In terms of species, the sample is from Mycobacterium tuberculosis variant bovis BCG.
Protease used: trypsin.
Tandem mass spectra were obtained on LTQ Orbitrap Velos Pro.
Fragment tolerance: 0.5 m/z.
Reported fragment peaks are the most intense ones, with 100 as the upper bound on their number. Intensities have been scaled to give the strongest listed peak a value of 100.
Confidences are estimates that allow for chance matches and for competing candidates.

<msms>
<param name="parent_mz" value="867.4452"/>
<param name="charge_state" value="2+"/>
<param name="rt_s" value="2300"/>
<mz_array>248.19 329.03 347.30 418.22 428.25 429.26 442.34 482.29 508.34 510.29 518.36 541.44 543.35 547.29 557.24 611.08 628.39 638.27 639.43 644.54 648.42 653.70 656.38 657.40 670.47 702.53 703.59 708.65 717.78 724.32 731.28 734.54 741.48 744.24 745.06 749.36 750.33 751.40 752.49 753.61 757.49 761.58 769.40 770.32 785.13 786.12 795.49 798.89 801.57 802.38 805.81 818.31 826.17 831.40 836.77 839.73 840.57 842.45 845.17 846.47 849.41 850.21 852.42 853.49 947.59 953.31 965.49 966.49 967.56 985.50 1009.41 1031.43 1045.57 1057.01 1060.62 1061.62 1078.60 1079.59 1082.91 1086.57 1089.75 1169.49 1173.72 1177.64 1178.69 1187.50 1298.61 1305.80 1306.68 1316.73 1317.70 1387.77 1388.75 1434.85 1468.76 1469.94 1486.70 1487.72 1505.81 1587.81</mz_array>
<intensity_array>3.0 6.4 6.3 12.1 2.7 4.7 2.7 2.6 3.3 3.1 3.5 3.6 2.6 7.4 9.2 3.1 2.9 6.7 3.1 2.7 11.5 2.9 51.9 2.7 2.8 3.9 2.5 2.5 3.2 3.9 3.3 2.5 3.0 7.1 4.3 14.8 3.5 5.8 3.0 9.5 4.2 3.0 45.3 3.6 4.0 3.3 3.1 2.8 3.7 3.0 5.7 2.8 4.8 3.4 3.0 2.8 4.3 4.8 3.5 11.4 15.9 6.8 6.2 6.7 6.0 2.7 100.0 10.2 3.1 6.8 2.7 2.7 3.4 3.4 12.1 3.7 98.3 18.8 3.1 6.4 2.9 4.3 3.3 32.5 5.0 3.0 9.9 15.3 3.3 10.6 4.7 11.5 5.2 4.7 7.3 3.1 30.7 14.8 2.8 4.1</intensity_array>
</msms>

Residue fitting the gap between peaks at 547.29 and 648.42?
Measured gap 101.13 versus residue mass 101.05: a match to threonine (T).

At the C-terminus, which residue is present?
K = lysine.

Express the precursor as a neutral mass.
Neutral mass = 2 × (m/z − 1.00728) = 1732.876 Da.

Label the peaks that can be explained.
y2 +TK = 248.19, y3 +V = 347.30, y4 +A = 418.22, y5 +E = 547.29, y6 +T = 648.42, y7 +T = 749.36, y9 +TD = 965.49, y10 +I = 1078.60, y11 +V = 1177.64, y12 +Q = 1305.80, y14 +AE = 1505.81, y14^2 = 753.61, b4 = 429.26, b5 +Q = 557.24, b6 +V = 656.38, b7 +I = 769.40, b9 +TD = 985.50, b10 +T = 1086.57, b11 +T = 1187.50, b12 +E = 1316.73, b13 +A = 1387.77, b14 +V = 1486.70, b15 +T = 1587.81, y8-18 = 846.47, y10-18 = 1060.62, b6-18 = 638.27, b7-18 = 751.40, b8-18 = 852.42, b8-17 = 853.49, b11-18 = 1169.49, b12-18 = 1298.61, b14-18 = 1468.76, a6 = 628.39, a7 = 741.48, a8 = 842.45, b6 isotope = 657.40, y7 isotope = 750.33, b7 isotope = 770.32, y9 isotope = 966.49, y10 isotope = 1079.59, y11 isotope = 1178.69, y12 isotope = 1306.68, b12 isotope = 1317.70, b13 isotope = 1388.75, b14-18 isotope = 1469.94

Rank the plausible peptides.
DIAEQVITDTTEAVTK, probability 0.99

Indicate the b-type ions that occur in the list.
b4, b5, b6, b7, b9, b10, b11, b12, b13, b14 and b15.

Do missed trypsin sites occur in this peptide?
No.